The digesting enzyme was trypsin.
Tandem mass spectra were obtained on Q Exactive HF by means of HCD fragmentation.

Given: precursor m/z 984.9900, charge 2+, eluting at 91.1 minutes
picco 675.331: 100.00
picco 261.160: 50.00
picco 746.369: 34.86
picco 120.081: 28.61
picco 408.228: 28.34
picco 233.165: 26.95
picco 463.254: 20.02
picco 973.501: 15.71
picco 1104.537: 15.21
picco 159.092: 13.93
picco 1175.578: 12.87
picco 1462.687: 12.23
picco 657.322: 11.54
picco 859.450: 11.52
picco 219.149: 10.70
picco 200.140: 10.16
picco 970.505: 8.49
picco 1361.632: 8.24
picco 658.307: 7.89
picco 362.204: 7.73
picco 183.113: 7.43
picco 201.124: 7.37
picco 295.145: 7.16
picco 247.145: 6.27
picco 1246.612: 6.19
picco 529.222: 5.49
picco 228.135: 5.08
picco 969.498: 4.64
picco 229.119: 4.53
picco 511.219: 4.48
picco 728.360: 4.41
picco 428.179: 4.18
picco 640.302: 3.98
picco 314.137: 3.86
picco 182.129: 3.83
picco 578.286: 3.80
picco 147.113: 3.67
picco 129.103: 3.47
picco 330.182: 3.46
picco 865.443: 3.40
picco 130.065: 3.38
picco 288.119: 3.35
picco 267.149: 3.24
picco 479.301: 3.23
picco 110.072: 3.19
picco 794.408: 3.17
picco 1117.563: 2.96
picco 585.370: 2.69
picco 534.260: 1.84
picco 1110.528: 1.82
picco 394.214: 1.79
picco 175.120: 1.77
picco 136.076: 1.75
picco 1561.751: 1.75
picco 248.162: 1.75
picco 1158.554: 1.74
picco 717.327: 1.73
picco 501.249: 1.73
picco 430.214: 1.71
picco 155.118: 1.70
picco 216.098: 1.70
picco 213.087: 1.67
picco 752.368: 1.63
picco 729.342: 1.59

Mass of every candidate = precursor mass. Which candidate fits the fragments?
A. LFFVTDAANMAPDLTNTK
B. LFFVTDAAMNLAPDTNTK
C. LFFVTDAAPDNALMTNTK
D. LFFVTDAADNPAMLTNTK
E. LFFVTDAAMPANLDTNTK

LFFVTDAAMNLAPDTNTK, candidate B. Compare the matched b and y ions: 16 for A, 20 for B, 14 for C, 14 for D and 16 for E.

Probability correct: 99%
Peak annotations: y6 675.331 | b2 261.160 | y7 746.369 | immonium F 120.081 | b3 408.228 | a2 233.165 | y4 463.254 | y9 973.501 | y10 1104.537 | y11 1175.578 | y14 1462.687 | y6-H2O 657.322 | y8 859.450 | internal FV-CO 219.149 | internal NL-CO 200.140 | y13 1361.632 | y6-NH3 658.307 | y3 362.204 | internal VT-H2O 183.113 | internal VT 201.124 | internal FF 295.145 | internal FV 247.145 | y12 1246.612 | internal PDTNT 529.222 | internal NL 228.135 | y7-H2O 728.360 | internal PDTN 428.179 | internal PDT 314.137 | y5 578.286 | y1 147.113 | y1-H2O 129.103 | b8 865.443 | internal TDA 288.119 | internal FF-CO 267.149 | b7 794.408 | b10 1110.528 | internal FFV 394.214 | y15 1561.751 | y2 248.162 | y11-NH3 1158.554 | internal AMNL 430.214 | internal TN 216.098 | internal PD 213.087 | y7-NH3 729.342